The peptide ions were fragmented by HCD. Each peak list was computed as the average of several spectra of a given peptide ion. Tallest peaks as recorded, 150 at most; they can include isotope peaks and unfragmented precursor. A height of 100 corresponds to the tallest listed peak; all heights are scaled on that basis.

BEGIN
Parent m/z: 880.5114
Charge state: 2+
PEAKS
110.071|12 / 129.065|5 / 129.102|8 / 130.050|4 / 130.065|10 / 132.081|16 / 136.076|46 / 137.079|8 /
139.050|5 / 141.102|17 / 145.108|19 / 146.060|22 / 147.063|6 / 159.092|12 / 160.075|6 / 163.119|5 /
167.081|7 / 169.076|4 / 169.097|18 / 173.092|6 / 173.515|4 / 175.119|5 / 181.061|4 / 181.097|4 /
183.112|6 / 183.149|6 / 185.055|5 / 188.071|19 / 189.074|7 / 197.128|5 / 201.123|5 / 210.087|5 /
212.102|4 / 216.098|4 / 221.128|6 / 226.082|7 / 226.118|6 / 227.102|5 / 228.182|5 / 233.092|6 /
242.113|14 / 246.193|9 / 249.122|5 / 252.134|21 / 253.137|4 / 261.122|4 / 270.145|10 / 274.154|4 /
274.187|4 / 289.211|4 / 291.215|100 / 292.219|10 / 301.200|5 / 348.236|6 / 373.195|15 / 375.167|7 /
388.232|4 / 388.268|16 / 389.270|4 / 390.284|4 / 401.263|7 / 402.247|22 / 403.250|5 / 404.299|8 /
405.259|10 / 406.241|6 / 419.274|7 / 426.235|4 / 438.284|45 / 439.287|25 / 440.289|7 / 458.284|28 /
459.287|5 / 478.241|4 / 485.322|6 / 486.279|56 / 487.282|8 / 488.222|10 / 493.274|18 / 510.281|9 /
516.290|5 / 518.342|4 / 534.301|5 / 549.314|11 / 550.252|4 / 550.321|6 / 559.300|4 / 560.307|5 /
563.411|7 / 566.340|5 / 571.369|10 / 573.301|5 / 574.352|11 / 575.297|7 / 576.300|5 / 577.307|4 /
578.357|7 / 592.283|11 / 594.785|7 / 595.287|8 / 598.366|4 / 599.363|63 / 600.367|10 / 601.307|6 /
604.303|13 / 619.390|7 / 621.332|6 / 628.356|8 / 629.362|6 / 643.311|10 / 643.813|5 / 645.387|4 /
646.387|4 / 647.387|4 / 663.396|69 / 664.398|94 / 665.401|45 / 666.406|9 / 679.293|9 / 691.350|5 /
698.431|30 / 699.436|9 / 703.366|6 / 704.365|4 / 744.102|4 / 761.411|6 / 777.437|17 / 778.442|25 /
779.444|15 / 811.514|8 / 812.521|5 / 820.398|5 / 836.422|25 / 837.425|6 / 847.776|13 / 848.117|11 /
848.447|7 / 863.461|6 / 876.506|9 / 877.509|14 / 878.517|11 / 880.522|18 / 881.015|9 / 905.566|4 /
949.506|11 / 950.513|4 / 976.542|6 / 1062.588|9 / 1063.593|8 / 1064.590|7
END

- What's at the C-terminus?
  Lysine (K)

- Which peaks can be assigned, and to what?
  * 291.215 = y1 +K(+144.10)
* 406.241 = y2 +D
* 493.274 = y3 +S
* 621.332 = y4 +Q
* 836.422 = y6 +SQ
* 949.506 = y7 +L
* 1062.588 = y8 +L
* 373.195 = b2 +(+144.10)-NN
* 486.279 = b3 +L
* 599.363 = b4 +L
* 698.431 = b5 +V
* 811.514 = b6 +L
* 274.187 = y1-NH3
* 388.232 = y2-H2O
* 604.303 = y4-NH3
* 458.284 = a3
* 571.369 = a4
* 880.522 = parent++
* 440.289 = int NLLV
* 145.108 = tag ion
* 292.219 = y1 M+1
* 459.287 = a3 M+1
* 487.282 = b3 M+1
* 600.367 = b4 M+1
* 699.436 = b5 M+1
* 812.521 = b6 M+1
* 837.425 = y6 M+1
* 881.015 = parent++ M+1
* 950.513 = y7 M+1
* 1063.593 = y8 M+1
* 1064.590 = y8 M+2

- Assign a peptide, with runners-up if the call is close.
  (+144.10)-NNLLVLLSQQSDK(+144.10), probability 0.99

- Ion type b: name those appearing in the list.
  b2, b3, b4, b5 and b6.

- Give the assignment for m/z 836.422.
  m/z 836.422 = y6; the last 6 residues (SQQSDK), charge 1+.

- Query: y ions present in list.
  y1, y2, y3, y4, y6, y7 and y8.